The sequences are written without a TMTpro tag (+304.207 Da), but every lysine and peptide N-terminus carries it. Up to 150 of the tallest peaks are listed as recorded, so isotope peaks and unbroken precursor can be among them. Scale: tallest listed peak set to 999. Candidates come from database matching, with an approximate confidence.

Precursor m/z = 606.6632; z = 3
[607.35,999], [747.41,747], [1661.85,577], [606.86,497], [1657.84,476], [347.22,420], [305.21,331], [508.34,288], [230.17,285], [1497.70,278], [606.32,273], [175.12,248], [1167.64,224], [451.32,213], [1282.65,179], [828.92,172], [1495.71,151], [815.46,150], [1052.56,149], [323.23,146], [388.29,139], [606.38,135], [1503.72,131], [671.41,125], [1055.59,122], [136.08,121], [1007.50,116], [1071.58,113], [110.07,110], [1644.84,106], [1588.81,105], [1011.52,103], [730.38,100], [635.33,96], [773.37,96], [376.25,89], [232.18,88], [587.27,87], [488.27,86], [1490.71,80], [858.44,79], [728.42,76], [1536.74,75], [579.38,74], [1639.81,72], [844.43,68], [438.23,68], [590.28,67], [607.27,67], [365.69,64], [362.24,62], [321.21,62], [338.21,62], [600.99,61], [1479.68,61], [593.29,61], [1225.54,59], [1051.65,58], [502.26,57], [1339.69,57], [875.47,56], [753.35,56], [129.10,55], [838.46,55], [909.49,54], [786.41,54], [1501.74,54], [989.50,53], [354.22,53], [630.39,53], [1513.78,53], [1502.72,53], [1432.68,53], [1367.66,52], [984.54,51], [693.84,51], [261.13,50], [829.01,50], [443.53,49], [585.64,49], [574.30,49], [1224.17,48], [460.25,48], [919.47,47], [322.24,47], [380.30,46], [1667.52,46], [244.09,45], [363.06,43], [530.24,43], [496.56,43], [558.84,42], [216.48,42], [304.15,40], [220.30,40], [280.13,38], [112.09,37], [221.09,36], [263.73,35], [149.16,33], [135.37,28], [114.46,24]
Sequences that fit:
1. GRGGDQQSGYGK [high, 99%]
Mods: only the fixed ones
Formula: C64[13C]14H126N20[15N]4O25
Mass error: +0.0 ppm
Matched intensity: 25%
Bonds covered: 8 of 11
Observed mass: 1816.968 Da
Order not fixed by the main ion series: R2-D5
Ion assignments: 112.09: immonium R-17; 136.08: immonium Y; 305.21: cleaved tag; 362.24: b1; 365.69: b5-17(2+); 438.23: b6(2+); 451.32: y1; 502.26: b7(2+); 508.34: y2; 574.30: b9(2+); 600.99: precursor-17(3+); 671.41: y3; 728.42: y4; 730.38: b5-17; 747.41: b5; 815.46: y5; 858.44: b6-17; 875.47: b6; 909.49: precursor(2+); 1071.58: y7; 1282.65: y10-18; 1367.66: b11

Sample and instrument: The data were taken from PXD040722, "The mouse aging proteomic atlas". The biological material was derived from Mus musculus. Digestion of the proteins employed trypsin. Acquisition instrument: Orbitrap Fusion Lumos.